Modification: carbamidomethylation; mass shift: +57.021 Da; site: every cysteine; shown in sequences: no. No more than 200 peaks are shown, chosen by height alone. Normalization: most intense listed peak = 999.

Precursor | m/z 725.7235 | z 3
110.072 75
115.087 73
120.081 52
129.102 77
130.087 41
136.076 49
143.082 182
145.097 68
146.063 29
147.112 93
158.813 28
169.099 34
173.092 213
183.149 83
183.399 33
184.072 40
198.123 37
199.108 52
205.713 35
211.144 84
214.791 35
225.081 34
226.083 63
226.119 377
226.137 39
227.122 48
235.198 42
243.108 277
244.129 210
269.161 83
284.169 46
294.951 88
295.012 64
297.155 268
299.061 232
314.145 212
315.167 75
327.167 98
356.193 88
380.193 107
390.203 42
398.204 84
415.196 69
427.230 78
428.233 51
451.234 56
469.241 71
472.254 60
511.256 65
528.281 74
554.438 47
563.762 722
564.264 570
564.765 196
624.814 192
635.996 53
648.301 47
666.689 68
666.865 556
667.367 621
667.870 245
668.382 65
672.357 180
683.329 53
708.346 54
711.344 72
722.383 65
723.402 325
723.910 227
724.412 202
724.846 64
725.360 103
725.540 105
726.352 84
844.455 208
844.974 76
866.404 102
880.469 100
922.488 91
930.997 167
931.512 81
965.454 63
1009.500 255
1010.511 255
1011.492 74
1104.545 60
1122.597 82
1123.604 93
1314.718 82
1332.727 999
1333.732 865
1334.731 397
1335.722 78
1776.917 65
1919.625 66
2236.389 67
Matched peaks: 110.07 -> imm. H, 115.09 -> a2, 129.10 -> y1-H2O, 130.09 -> y1-NH3, 143.08 -> b2, 145.10 -> int. AT-CO, 147.11 -> y1, 173.09 -> int. AT, 183.15 -> int. IP-CO, 211.14 -> int. IP, 226.12 -> b3-H2O, 227.12 -> b3-H2O isotope, 243.11 -> int. NQ, 244.13 -> b3, 284.17 -> y2, 297.16 -> b4-H2O, 314.15 -> int. ANQ, 315.17 -> b4, 356.19 -> int. NQI, 380.19 -> int. EHL, 398.20 -> b5-H2O, 415.20 -> int. TANQ, 427.23 -> int. ANQI, 469.24 -> b6-H2O, 472.25 -> y4, 666.87 -> y12++, 667.37 -> y12++ isotope, 667.87 -> y12++ 2nd isotope, 711.34 -> b8-H2O, 722.38 -> y6, 723.40 -> y13++, 844.46 -> y15++, 922.49 -> y8, 1009.50 -> y9, 1010.51 -> y9 isotope, 1122.60 -> y10, 1123.60 -> y10 isotope, 1314.72 -> y12-H2O, 1332.73 -> y12, 1333.73 -> y12 isotope, 1334.73 -> y12 2nd isotope
Leading candidate: AATATANQIPIISAEHLTSHK with an M+1 precursor
Estimated probability: 65%
Alternative assignments: AATATAN[+0.9840]QIPIISAEHLTSHK [15%]; AATATANQ[+0.9840]IPIISAEHLTSHK [10%]
Organism: Homo sapiens
Neutral mass: 2174.149 Da (M+1 peak)

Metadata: The sample was taken from Homo sapiens. Peptide fragmentation: HCD.